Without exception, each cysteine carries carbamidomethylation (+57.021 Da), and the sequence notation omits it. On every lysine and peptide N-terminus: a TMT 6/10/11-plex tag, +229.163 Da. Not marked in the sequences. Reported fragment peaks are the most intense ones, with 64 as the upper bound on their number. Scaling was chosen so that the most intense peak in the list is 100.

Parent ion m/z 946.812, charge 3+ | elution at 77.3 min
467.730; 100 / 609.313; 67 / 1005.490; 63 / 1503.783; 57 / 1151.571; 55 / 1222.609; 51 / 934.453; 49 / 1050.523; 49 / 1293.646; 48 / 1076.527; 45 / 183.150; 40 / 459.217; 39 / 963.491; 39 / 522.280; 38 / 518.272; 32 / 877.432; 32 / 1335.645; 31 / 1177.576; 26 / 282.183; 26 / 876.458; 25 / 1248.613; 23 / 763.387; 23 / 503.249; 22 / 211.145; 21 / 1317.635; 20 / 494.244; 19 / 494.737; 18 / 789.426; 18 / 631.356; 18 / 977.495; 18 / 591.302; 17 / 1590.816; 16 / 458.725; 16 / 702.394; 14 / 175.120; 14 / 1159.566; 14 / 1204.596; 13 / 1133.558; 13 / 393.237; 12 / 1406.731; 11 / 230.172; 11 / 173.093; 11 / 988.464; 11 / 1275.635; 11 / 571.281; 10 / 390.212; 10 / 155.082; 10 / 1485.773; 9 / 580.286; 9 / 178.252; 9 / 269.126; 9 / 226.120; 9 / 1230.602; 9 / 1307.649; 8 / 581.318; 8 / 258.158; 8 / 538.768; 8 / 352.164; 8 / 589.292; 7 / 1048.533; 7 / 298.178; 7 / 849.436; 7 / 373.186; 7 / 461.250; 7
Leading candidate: YESPGNGAATASPIAATSSSSALGANTR
Probability correct: 0.50
Not ruled out: YESPGNGAATASPIAATSSSSAIGANTR (confidence 0.50)
These differ only by I and L, which have the same mass.
Neutral mass: 2837.414 Da
Ions assigned, assuming the first: 609.313: b3, 1005.490: b8, 1503.783: y16, 1151.571: y12, 1222.609: y13, 934.453: b7, 1050.523: y11, 1293.646: y14, 1076.527: b9, 183.150: internal PI-28, 963.491: y10, 522.280: b2, 518.272: y5, 877.432: b6, 1335.645: b12, 1177.576: b10, 282.183: internal PIA, 876.458: y9, 1248.613: b11, 763.387: b5, 211.145: internal PI, 1317.635: b12-18, 789.426: y8, 631.356: y6, 977.495: a8, 591.302: b3-18, 1590.816: y17, 702.394: y7, 175.120: y1, 1159.566: b10-18, 1204.596: y13-18, 1133.558: y12-18, 393.237: b1, 1406.731: y15, 230.172: intact tag, 173.093: internal AT, 988.464: b8-17, 1275.635: y14-18, 390.212: y3, 155.082: internal PG, 1485.773: y16-18, 269.126: internal PGN, 1230.602: b11-18, 1307.649: a12, 581.318: a3, 258.158: y2-18, 1048.533: a9, 298.178: internal SPI, 849.436: a6, 373.186: y3-17, 461.250: y4

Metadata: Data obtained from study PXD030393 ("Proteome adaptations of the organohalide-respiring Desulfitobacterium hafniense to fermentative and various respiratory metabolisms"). Derived from Desulfitobacterium hafniense DCB-2. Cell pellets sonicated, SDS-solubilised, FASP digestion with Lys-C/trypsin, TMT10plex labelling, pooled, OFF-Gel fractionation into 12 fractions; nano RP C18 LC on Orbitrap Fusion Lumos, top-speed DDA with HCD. The sample: strain: DCB-2; material: cells; extract: OFF-Gel peptide fraction; fraction: 07. Protein cleavage by trypsin. Spectra were acquired by HCD fragmentation; the instrument was Orbitrap Fusion Lumos.